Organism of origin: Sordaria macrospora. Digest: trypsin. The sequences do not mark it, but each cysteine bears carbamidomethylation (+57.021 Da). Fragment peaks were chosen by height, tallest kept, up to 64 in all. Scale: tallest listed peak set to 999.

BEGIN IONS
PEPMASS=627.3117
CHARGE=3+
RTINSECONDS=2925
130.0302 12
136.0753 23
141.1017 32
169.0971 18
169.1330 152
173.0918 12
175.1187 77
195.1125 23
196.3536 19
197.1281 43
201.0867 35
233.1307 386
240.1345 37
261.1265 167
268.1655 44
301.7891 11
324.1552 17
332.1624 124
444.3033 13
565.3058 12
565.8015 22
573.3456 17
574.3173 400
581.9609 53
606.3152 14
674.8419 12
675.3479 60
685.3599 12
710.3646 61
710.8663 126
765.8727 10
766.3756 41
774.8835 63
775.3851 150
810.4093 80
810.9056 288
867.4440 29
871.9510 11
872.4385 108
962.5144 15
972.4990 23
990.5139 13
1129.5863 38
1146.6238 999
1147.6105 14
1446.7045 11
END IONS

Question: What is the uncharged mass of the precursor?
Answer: The neutral mass is 1878.913 Da, from (m/z − 1.00728) × 3.

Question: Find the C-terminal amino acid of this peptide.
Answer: Arginine (R)

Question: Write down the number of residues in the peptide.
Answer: A total of 16 residues.

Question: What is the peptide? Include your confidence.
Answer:
#1 M(+15.99)LAEASDPAYLEEIRR | 0.99

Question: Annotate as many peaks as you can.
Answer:
- 136.0753: imm Y
- 141.1017: int. PA-28
- 169.0971: int. PA
- 173.0918: int. AE-28
- 175.1187: y1
- 197.1281: b2-64
- 201.0867: int. AE
- 233.1307: a2
- 261.1265: b2
- 268.1655: b3-64
- 332.1624: b3
- 444.3033: y3
- 565.3058: y9-17^2+
- 573.3456: y4
- 674.8419: y11^2+
- 685.3599: y5-17
- 710.3646: y12^2+
- 765.8727: y13-18^2+
- 766.3756: y13-17^2+
- 774.8835: y13^2+
- 810.4093: y14^2+
- 1146.6238: y9

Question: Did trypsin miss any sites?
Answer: missed=1; after R15.

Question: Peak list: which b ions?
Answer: b2 and b3.

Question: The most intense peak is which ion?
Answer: m/z 1146.6238 represents y9, namely the last 9 residues (PAYLEEIRR), charge 1+.